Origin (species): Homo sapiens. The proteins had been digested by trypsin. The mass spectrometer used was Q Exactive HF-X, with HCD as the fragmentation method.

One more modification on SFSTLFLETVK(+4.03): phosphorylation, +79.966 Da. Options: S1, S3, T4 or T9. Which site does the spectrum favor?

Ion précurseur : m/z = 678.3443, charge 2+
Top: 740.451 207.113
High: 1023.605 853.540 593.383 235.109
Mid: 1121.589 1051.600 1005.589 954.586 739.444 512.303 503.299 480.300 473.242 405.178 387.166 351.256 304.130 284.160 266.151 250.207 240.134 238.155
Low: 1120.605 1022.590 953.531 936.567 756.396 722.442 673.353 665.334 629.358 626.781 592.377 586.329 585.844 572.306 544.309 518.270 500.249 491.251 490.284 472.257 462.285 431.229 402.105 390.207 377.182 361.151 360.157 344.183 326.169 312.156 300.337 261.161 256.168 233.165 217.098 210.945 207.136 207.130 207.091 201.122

Placement on S3 fits b3 at 402.105 and y8 at 954.586; placement on T4 does not. S3 fits b2 at 235.109 and y9 at 1121.589; the alternative, S1, fails to. ion(s): y5 at 593.383, y6 at 740.451 and y7 at 853.540 | fits: S3 | does not fit: T9. SFS(+79.97)TLFLETVK(+4.03), modified at S3.

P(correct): 0.99
Peaks accounted for:
250.207  y2
351.256  y3
480.300  y4
593.383  y5
740.451  y6
853.540  y7
954.586  y8
1121.589  y9
235.109  b2
402.105  b3
462.285  y4-H2O
722.442  y6-H2O
936.567  y8-H2O
1023.605  y9-H3PO4
512.303  y9-H3PO4²⁺
585.844  y10-H3PO4²⁺
217.098  b2-H2O
304.130  b3-H3PO4
405.178  b4-H3PO4
665.334  b6-H3PO4
207.113  a2
629.358  p-H3PO4²⁺
233.165  int(LF-CO)
261.161  int(LF)
344.183  int(LET)
390.207  int(FLE)
491.251  int(FLET)